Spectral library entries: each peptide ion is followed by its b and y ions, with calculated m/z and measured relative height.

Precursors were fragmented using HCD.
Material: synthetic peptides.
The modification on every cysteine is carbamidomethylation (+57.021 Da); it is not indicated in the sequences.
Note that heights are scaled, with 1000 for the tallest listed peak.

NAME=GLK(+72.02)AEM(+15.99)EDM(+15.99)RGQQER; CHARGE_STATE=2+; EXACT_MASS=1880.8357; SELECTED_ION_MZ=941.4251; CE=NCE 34
mz	I	ion
171.113	17	b2
175.119	341	y1
304.162	84	y2
432.220	127	y3
560.279	61	y4
617.300	558	y5
847.387	1000	b7
$$$$

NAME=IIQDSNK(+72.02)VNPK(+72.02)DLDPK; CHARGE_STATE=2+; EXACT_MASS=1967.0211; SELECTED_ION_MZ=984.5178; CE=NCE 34
mz	I	ion
147.113	234	y1
227.175	194	b2
244.166	1000	y2
355.234	84	b3
359.193	113	y3
472.277	107	y4
557.293	44	b5
587.304	155	y5
671.336	47	b6
871.434	88	y14++
871.452	88	b7
884.472	543	y7
998.515	440	y8
1097.584	237	y9
1297.700	92	y10
1498.775	91	y12
1613.802	81	y13
$$$$

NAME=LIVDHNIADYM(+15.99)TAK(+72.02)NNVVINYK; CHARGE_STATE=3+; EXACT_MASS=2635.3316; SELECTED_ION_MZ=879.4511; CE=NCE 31
mz	I	ion
147.113	731	y1
227.175	305	b2
269.155	47	y4++
310.176	479	y2
403.232	31	b7++
424.219	694	y3
537.303	610	y4
578.330	102	b5
582.325	36	y9++
636.372	442	y5
651.313	181	b11++
692.373	204	b6
701.837	47	b12++
735.440	138	y6
737.356	89	b13++
805.457	9	b7
837.414	156	b14++
849.483	566	y7
876.494	88	b8
880.930	1000	y14++
894.435	61	b15++
963.526	580	y8
991.521	276	b9
1154.584	289	b10
1163.642	307	y9
1164.089	60	b20++
1234.679	17	y10
1301.620	28	b11
1335.727	111	y11
1473.704	180	b13
$$$$

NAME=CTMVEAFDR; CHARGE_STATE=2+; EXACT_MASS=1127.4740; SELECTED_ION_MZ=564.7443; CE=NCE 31
mz	I	ion
175.119	1000	y1
262.086	583	b2
319.151	8	y5++
368.685	33	y6++
393.126	341	b3
434.205	69	y7++
437.214	89	y3
492.194	31	b4
508.251	485	y4
621.237	29	b5
637.294	884	y5
736.362	721	y6
867.403	915	y7
968.451	182	y8
$$$$

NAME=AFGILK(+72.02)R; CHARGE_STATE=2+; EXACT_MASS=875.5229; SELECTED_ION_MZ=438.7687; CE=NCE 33
mz	I	ion
175.119	301	y1
219.113	141	b2
276.134	134	b3
375.235	78	y2
488.319	318	y3
601.403	109	y4
658.425	1000	y5
805.493	27	y6
$$$$

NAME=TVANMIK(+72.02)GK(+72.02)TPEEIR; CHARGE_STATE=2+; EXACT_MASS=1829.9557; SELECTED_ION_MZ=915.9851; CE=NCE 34
mz	I	ion
175.119	565	y1
201.123	255	b2
272.160	70	b3
288.203	227	y2
386.203	147	b4
417.246	80	y3
517.244	124	b5
630.328	91	b6
643.341	372	y5
643.345	372	b11++
744.389	298	y6
944.505	62	y7
1001.526	1000	y8
1201.642	931	y9
1314.726	344	y10
1445.767	108	y11
1559.810	66	y12
$$$$

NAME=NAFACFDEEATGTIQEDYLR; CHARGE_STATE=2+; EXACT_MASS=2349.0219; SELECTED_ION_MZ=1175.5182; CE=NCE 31
mz	I	ion
175.119	354	y1
186.087	577	b2
288.203	135	y2
333.156	1000	b3
404.193	347	b4
451.266	404	y3
564.224	191	b5
566.293	212	y4
695.336	293	y5
711.292	43	b6
820.376	35	y14++
823.394	534	y6
826.319	77	b7
936.479	429	y7
955.361	94	b8
1037.526	192	y8
1084.404	107	b9
1094.548	637	y9
1155.441	40	b10
1195.595	750	y10
1256.489	16	b11
1266.632	530	y11
1313.510	22	b12
1395.675	335	y12
1524.718	130	y13
1639.745	256	y14
1655.701	103	b15
1786.813	185	y15
1946.844	47	y16
$$$$

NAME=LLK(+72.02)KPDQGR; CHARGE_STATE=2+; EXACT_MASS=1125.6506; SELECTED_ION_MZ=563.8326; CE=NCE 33
mz	I	ion
175.119	26	y1
227.175	74	b2
232.140	15	y2
350.690	48	y6++
360.199	315	y3
427.292	184	b3
450.749	311	y7++
475.226	27	y4
507.291	158	y8++
572.279	1000	y5
700.374	395	y6
767.466	26	b6
900.490	360	y7
$$$$

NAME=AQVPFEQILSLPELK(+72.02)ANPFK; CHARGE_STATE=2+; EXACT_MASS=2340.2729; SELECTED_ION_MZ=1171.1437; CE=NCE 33
mz	I	ion
147.113	50	y1
200.103	544	b2
294.181	48	y2
299.171	102	b3
391.234	239	y3
505.277	199	y4
576.314	175	y5
672.335	27	b6
776.430	120	y6
800.394	48	b7
835.480	18	y14++
889.514	85	y7
913.478	43	b8
1018.557	24	y8
1022.062	30	y17++
1026.562	22	b9
1115.609	1000	y9
1226.678	20	b11
1228.694	175	y10
1315.726	451	y11
1428.810	418	y12
1541.894	131	y13
1669.952	52	y14
1798.995	23	y15
$$$$

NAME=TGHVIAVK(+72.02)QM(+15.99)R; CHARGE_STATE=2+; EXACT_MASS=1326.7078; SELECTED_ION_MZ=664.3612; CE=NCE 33
mz	I	ion
175.119	152	y1
296.135	1000	b3
322.154	33	y2
395.204	513	b4
508.288	121	b5
585.327	62	y9++
650.329	105	y4
749.397	91	y5
820.435	397	y6
933.519	506	y7
1032.587	310	y8
$$$$

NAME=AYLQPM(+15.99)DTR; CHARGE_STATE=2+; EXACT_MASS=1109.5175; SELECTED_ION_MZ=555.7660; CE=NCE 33
mz	I	ion
175.119	93	y1
235.108	575	b2
269.618	8	y4++
276.167	384	y2
318.145	148	y5++
348.192	131	b3
391.194	47	y3
538.229	27	y4
635.282	1000	y5
720.339	8	b6
763.340	202	y6
876.424	195	y7
$$$$